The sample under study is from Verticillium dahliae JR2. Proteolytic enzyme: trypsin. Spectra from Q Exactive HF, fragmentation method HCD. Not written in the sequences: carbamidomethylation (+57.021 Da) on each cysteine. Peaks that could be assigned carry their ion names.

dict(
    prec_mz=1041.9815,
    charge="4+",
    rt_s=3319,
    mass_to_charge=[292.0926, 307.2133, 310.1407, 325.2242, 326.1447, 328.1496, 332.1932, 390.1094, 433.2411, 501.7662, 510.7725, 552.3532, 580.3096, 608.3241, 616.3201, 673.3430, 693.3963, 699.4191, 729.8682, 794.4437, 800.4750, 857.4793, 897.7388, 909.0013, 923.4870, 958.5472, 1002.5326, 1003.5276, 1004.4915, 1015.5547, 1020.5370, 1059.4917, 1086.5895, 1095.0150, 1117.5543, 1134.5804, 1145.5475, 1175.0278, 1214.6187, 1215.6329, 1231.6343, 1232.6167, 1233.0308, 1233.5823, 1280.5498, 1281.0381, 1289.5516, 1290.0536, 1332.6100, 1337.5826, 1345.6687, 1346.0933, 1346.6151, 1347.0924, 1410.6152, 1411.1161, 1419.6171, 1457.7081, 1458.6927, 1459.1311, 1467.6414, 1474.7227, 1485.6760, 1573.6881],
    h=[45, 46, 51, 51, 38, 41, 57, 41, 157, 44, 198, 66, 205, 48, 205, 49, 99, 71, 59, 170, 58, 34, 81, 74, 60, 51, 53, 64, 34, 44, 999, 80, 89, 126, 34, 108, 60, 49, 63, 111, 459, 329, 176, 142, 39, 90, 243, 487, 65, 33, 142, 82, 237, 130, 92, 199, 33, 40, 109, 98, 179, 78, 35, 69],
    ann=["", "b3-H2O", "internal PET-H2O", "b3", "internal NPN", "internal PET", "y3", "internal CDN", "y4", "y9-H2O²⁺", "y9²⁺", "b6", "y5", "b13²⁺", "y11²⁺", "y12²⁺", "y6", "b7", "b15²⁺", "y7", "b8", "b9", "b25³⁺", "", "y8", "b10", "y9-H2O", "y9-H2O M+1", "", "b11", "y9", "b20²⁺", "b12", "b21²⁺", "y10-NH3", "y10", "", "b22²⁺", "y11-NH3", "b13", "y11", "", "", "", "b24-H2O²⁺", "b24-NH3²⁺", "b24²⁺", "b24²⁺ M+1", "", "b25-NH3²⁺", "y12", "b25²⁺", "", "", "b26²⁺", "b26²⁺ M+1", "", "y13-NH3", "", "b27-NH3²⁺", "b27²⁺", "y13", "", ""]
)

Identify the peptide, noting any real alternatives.
KPVGGLFTGTGAEQDACYHQACDNIENPNPETLFTNAK (confidence 0.99)

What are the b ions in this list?
b3, b6, b7, b8, b9, b10, b11, b12, b13, b15, b20, b21, b22, b24, b25, b26 and b27.